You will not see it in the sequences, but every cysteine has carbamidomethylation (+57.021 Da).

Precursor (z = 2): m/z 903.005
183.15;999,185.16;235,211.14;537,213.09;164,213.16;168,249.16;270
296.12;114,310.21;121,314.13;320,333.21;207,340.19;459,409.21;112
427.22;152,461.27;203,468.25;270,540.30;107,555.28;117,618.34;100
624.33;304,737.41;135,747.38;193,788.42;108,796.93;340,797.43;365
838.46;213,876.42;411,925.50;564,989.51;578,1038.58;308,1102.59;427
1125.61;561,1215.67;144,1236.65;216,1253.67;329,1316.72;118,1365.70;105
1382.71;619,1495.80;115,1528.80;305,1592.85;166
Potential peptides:
#1 VLPIEQSLSTLYQSVK	99%
Modifications: none
Intensity explained: 70%
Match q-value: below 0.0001
From protein: Prominin-1 (PROM1, O43490)
Residues: 685-700
Organism: Homo sapiens
Order not shown by the fragments: V1-L2, S14-K16
Fragment ions:
183.15  internal LP-CO
1382.71  y12
925.50  y8
1125.61  y10
211.14  internal LP
340.19  internal PIE
797.43  y14++ isotope
796.93  y14++
1253.67  y11
1038.58  y9
624.33  y5
468.25  internal PIEQ
185.16  a2
1236.65  y11-NH3
838.46  y7
333.21  y3
461.27  y4
213.16  b2
1592.85  y14
737.41  y6
310.21  b3
555.28  internal PIEQS
1495.80  y13
788.42  y14-NH3++
1365.70  y12-NH3
618.34  y11-H2O++

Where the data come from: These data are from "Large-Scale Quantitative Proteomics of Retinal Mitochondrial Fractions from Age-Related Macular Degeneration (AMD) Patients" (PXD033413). The analysed material came from Homo sapiens. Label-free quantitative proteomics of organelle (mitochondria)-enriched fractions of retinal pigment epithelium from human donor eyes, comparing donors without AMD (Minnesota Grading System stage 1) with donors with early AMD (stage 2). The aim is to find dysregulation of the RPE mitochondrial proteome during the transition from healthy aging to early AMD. The sample: material: retinal pigment epithelium, organelle-enriched fraction; clinical group: early AMD (Minnesota Grading System stage 2). Digest: trypsin. The data come from Orbitrap Fusion Lumos.